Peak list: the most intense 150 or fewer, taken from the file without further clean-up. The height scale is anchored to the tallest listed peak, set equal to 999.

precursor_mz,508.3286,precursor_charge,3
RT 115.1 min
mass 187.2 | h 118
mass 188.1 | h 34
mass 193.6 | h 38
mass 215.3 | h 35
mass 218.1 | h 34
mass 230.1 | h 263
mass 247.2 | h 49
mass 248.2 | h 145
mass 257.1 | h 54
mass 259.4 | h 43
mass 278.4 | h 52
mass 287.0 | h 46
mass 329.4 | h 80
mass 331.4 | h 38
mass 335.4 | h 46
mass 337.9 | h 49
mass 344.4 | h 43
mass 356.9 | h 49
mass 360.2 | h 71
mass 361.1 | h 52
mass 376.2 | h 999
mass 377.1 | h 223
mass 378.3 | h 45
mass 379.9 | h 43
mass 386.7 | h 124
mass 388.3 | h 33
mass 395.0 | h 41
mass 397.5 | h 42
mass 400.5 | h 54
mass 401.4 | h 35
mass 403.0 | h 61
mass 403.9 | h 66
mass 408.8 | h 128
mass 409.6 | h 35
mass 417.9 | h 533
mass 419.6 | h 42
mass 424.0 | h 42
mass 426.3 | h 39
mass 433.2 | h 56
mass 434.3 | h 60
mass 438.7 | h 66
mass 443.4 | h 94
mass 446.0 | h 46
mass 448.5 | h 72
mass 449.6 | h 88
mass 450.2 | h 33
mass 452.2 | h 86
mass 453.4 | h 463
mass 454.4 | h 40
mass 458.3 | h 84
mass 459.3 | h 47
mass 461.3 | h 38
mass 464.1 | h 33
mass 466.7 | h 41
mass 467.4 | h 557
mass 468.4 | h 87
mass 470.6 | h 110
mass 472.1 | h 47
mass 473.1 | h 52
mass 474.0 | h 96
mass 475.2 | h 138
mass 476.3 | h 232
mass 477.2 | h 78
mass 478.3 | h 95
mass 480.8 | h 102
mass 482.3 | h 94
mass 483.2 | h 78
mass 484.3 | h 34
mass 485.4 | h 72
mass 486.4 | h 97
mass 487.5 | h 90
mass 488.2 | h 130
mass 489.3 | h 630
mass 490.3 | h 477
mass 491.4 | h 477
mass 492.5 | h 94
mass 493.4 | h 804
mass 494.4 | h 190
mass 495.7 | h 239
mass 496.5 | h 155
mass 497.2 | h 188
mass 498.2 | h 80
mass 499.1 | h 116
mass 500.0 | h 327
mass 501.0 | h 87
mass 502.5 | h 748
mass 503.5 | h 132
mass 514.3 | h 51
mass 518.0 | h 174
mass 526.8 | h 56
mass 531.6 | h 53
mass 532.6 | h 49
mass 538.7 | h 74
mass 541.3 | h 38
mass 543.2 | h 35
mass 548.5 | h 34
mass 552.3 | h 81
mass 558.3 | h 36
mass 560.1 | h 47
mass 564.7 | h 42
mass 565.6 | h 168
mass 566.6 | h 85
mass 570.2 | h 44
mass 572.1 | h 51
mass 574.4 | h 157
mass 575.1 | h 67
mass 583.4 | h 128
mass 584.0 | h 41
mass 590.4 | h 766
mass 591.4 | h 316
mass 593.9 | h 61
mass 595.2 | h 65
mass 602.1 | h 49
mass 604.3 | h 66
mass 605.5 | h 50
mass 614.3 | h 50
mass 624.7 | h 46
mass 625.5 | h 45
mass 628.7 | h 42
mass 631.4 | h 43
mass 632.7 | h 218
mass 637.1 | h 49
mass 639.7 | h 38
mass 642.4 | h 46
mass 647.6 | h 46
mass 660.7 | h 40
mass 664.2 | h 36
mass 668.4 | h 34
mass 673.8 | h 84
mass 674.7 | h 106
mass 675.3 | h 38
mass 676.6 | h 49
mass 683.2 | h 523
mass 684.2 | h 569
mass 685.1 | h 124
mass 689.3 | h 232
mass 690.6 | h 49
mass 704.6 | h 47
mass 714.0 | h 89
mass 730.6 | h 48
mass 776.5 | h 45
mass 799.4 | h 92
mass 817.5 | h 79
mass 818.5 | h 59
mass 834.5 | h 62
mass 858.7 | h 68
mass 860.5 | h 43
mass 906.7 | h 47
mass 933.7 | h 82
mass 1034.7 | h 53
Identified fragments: 376.2 y1, 590.4 y3, 502.5 p-H2O 3+, 489.3 y2, 467.4 b6 2+, 417.9 b5 2+, 591.4 y3 isotope, 689.3 y4, 377.1 y1 isotope, 518.0 b7 2+, 574.4 b8 2+, 408.8 b5-H2O 2+, 583.4 b3-NH3, 499.1 b2, 482.3 b2-NH3, 458.3 b6-H2O 2+, 933.7 b6, 834.5 b5, 1034.7 b7, 776.5 y5
Peptide candidates:
1. [TMT6plex]-RLTFSVTLK[TMT6plex] | 99%
Mods: a TMT 6/10/11-plex tag on the N-terminus and a TMT 6/10/11-plex tag on K9
Theoretical neutral mass: 1521.9648 Da
Share of listed intensity explained: 33%
Backbone bonds with an ion: 6 of 8
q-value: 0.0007
Protein: Integrin alpha-2 (ITGA2, P17301)
Position in protein: 822-830
Species: Homo sapiens
Observed mass: 1521.964 Da
Residues the ladder does not order: R1-L2, T3-F4

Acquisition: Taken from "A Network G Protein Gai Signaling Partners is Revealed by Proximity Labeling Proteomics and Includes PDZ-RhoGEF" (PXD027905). Species of origin: Homo sapiens. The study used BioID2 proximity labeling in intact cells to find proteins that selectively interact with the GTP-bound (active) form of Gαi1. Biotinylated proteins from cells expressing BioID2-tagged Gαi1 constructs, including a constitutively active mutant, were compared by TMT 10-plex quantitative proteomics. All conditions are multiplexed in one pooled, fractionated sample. enzyme=trypsin. Which instrument and fragmentation? Orbitrap Fusion and CID. Fragment tolerance: 0.5 m/z.